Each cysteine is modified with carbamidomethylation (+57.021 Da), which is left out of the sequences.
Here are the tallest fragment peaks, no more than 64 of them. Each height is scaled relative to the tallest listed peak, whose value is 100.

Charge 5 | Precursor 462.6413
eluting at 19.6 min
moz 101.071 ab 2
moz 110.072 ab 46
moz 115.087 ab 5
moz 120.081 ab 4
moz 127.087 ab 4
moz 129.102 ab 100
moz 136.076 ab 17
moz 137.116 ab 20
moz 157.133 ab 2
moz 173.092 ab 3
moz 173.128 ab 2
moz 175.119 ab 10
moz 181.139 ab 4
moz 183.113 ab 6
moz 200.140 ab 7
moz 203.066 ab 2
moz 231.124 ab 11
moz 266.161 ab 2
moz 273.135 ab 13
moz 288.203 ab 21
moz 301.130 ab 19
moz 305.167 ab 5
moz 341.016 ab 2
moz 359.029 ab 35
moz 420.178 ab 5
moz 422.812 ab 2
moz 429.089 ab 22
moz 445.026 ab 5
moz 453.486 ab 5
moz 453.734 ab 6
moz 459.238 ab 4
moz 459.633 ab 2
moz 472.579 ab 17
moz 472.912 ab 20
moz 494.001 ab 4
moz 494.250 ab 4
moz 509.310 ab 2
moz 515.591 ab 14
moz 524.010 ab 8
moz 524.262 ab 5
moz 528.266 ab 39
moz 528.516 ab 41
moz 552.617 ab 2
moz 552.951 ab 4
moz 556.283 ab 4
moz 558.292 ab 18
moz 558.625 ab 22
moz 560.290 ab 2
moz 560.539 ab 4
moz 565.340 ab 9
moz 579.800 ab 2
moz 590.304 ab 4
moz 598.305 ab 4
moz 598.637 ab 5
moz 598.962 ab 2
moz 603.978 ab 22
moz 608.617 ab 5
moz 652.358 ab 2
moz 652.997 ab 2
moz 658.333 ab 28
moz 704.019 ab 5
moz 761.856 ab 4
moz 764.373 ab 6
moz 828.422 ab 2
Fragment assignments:
175.12 y1
288.20 y2
472.58 y10^3
515.59 y11^3
558.29 y12^3
603.98 y13^3
658.33 y14^3
704.02 y15^3
422.81 y15^5
200.14 b2
764.37 y11-17^2
828.42 y12-17^2
183.11 b2-17
598.31 b9-18^2
459.24 prec-17^5
101.07 immonium Q
110.07 immonium H
136.08 immonium Y
472.91 y10^3+i
558.63 y12^3+i
Top hit: AKHYHKEYRQMYRTEIR
Probability correct: 99%
PTMs: none
Elemental formula: C102H157N33O27S
Theoretical neutral mass: 2308.1647 Da
Intensity explained: 39%
Taxon: Homo sapiens
Stretches of unproven order: A1-K2, Y8-E15

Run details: The sample was taken from Homo sapiens. Sample details: material: cell lysate; method: SILAC, Q Exactive; silac pair: MCF-10A vs MCF-7. Digestion enzyme: trypsin. Fragmentation type: HCD.